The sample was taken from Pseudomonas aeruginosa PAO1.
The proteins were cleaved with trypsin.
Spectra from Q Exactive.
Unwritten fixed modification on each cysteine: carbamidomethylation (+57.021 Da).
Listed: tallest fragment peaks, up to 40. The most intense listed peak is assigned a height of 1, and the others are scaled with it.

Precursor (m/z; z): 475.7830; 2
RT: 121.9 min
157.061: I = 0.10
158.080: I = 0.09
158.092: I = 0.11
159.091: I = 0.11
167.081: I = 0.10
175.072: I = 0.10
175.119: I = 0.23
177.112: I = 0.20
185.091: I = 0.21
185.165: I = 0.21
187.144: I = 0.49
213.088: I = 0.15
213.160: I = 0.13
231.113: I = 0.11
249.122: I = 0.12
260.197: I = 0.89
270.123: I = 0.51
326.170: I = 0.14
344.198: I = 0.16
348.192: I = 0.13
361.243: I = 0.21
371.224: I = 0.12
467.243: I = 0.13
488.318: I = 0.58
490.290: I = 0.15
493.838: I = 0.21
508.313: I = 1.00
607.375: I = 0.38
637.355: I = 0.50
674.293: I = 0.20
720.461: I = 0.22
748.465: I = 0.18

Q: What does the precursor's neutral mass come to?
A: Multiplying (m/z − 1.00728) by 2 gives a neutral mass of 949.551 Da.

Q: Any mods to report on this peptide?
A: Nope.

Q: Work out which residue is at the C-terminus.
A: K = lysine.

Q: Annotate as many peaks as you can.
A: 260.20 [y2+] | 361.24 [y3+] | 508.31 [y4+] | 607.38 [y5+] | 720.46 [y6+] | 213.09 [b2-H2O+] | 326.17 [b3-H2O+] | 348.19 [internal-VFT]

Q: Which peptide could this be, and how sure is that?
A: ETLVFTIK
Chance of being right: 0.99
Not ruled out: nothing close

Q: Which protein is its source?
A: DUF4426 domain-containing protein (PA0388, Q9I6A7), residues 111 to 118.

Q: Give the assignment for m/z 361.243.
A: It is y3+ at m/z 361.243: the last 3 residues (TIK), charge 1+.